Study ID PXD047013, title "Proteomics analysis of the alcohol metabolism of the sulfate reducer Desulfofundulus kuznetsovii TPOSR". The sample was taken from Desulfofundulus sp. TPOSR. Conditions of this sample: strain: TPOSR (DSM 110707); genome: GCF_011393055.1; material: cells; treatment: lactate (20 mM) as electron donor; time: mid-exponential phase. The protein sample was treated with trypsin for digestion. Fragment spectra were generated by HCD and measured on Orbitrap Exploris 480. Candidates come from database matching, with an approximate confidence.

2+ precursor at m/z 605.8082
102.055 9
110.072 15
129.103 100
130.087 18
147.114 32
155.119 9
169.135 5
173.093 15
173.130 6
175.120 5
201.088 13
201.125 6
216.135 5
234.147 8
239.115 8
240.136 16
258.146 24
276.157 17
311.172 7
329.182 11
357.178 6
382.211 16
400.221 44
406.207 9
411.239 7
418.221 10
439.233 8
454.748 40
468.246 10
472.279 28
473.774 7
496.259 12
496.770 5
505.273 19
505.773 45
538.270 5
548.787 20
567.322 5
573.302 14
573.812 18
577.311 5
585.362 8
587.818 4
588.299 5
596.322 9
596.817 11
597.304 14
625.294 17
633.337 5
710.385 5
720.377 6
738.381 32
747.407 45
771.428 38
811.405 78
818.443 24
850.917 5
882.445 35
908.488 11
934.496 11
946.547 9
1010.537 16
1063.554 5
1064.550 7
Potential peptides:
- AEKAPM(ox)VSFSK - 90%
Formula: C53H87N13O17S
Intensity explained: 58%
Bonds covered: 7 of 10
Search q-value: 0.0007
Residues the ladder does not order: A1-E2, P5-M6, S8-F9
Labelled peaks:
102.055 9 immonium E
110.072 15 ?
129.103 100 y1-H2O
130.087 18 y1-NH3
147.114 32 y1
155.119 9 ?
169.135 5 ?
173.093 15 a2
173.130 6 ?
175.120 5 ?
201.088 13 b2
201.125 6 ?
216.135 5 y2-H2O
234.147 8 y2
239.115 8 ?
240.136 16 b5-H2O++
258.146 24 ?
276.157 17 ?
311.172 7 b3-H2O
329.182 11 b3
357.178 6 ?
382.211 16 b4-H2O
400.221 44 b4
406.207 9 y7++
411.239 7 ?
418.221 10 ?
439.233 8 ?
454.748 40 ?
468.246 10 y4
472.279 28 ?
473.774 7 y9-CH4SO++
496.259 12 ?
496.770 5 y9-H2O++
505.273 19 ?
505.773 45 y9++
538.270 5 ?
548.787 20 ?
567.322 5 y5
573.302 14 ?
573.812 18 precursor-CH4SO++
577.311 5 ?
585.362 8 ?
587.818 4 ?
588.299 5 ?
596.322 9 ?
596.817 11 ?
597.304 14 precursor-NH3++
625.294 17 ?
633.337 5 ?
710.385 5 ?
720.377 6 ?
738.381 32 ?
747.407 45 y7-CH4SO
771.428 38 ?
811.405 78 y7
818.443 24 y8-CH4SO
850.917 5 ?
882.445 35 y8
908.488 11 ?
934.496 11 ?
946.547 9 y9-CH4SO
1010.537 16 y9
1063.554 5 ?
1064.550 7 ?